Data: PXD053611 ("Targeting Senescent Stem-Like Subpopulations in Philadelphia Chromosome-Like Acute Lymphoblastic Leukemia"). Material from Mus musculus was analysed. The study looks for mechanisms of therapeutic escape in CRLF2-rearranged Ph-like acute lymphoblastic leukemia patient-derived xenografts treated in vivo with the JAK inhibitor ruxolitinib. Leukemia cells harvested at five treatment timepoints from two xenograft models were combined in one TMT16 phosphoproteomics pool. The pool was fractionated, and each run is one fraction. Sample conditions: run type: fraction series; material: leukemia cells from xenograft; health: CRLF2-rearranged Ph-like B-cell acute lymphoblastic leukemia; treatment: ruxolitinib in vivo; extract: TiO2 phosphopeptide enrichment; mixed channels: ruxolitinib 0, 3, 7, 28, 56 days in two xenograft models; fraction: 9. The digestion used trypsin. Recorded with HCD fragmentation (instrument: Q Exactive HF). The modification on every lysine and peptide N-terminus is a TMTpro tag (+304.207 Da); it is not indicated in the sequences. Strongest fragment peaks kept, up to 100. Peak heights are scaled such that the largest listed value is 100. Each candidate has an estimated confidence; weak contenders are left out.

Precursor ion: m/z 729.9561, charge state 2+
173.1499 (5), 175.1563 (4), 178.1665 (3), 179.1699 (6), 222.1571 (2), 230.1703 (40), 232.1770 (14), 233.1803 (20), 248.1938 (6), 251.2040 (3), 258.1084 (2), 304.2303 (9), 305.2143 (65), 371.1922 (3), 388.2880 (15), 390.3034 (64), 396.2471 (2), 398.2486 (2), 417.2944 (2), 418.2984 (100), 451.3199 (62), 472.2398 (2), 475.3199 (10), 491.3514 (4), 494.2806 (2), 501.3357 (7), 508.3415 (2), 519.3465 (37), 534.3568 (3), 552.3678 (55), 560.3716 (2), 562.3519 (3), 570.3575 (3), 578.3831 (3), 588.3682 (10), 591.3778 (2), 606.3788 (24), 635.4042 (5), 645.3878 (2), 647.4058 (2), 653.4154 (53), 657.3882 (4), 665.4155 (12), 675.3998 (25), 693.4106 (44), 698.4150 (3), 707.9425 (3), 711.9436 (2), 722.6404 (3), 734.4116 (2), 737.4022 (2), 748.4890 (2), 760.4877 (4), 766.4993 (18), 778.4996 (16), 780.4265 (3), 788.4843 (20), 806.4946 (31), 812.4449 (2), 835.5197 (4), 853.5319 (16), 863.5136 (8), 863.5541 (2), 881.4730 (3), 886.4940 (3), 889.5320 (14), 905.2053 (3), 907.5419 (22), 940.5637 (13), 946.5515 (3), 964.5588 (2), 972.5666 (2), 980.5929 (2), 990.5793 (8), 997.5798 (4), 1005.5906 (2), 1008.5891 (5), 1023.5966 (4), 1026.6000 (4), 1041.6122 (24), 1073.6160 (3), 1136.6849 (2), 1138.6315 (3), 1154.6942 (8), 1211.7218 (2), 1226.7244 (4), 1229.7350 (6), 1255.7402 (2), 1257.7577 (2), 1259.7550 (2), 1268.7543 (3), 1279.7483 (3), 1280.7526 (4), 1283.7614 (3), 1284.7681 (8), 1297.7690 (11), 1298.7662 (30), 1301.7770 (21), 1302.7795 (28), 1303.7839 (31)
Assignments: 451.32 = y1 +K, 552.37 = y2 +T, 653.42 = y3 +T, 853.53 = y5 +TV, 940.56 = y6 +S, 1041.61 = y7 +T, 418.30 = b1 +L, 519.35 = b2 +T, 606.38 = b3 +S, 806.49 = b5 +TV, 907.54 = b6 +T, 1008.59 = b7 +T, 534.36 = y2-18, 635.40 = y3-18, 835.52 = y5-18, 1023.60 = y7-18, 501.34 = b2-18, 588.37 = b3-18, 788.48 = b5-18, 889.53 = b6-18, 990.58 = b7-18, 390.30 = a1, 491.35 = a2, 578.38 = a3, 778.50 = a5, 980.59 = a7, 305.21 = whole tag
First choice: LTSTVTTK [leaning, 75%]; else other [doubtful, 25%]
Neutral mass: 1457.898 Da